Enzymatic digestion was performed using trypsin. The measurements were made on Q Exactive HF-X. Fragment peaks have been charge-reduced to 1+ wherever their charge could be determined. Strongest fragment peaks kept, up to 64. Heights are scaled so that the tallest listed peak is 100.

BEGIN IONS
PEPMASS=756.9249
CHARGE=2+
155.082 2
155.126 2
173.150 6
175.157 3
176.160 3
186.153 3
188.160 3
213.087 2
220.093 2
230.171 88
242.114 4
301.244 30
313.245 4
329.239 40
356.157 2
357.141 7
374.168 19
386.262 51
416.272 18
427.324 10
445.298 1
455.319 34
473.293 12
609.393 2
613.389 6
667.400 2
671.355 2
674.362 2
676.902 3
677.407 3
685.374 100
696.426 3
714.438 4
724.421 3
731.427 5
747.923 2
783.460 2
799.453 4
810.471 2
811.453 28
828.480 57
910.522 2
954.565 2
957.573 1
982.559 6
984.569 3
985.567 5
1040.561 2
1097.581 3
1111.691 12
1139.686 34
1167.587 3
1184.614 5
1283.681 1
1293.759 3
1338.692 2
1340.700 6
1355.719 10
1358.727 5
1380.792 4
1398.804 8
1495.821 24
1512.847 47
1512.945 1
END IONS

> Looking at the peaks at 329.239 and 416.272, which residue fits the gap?
Delta = 87.033; match: serine (S) (residue mass 87.032).

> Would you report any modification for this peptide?
Yes. On the peptide: a TMT 6/10/11-plex tag on the N-terminus and a TMT 6/10/11-plex tag on K7.

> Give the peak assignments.
* 220.09 = y2 +SN
* 374.17 = y4 +PG
* 731.43 = y5 +K[TMT6plex]
* 828.48 = y6 +P
* 1040.56 = y8 +PD
* 1097.58 = y9 +G
* 1184.61 = y10 +S
* 329.24 = b1 +[TMT6plex]-V
* 416.27 = b2 +S
* 473.29 = b3 +G
* 685.37 = b5 +PD
* 1139.69 = b7 +PK[TMT6plex]
* 1293.76 = b9 +PG
* 1380.79 = b10 +S
* 356.16 = y4-H2O
* 357.14 = y4-NH3
* 810.47 = y6-H2O
* 811.45 = y6-NH3
* 1167.59 = y10-NH3
* 301.24 = a1
* 445.30 = a3
* 1111.69 = a7
* 747.92 = prec-H2O++
* 1512.85 = prec
* 155.08 = GP internal
* 213.09 = PD internal
* 242.11 = SGP internal
* 427.32 = PK[TMT6plex]-CO internal
* 455.32 = PK[TMT6plex] internal
* 609.39 = PK[TMT6plex]PG internal
* 667.40 = PDPK[TMT6plex] internal
* 696.43 = PK[TMT6plex]PGS internal
* 230.17 = tag ion

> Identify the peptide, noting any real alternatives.
[TMT6plex]-VSGPDPK[TMT6plex]PGSN, probability 99%

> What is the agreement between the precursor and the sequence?
The calculated m/z equals 756.9248; accordingly, the error equals +0.2 ppm.

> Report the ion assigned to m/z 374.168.
Peak m/z 374.168 -> y4: the last 4 residues (PGSN), charge 1+.

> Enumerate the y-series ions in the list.
y2, y4, y5, y6, y8, y9 and y10.

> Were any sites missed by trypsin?
No, none.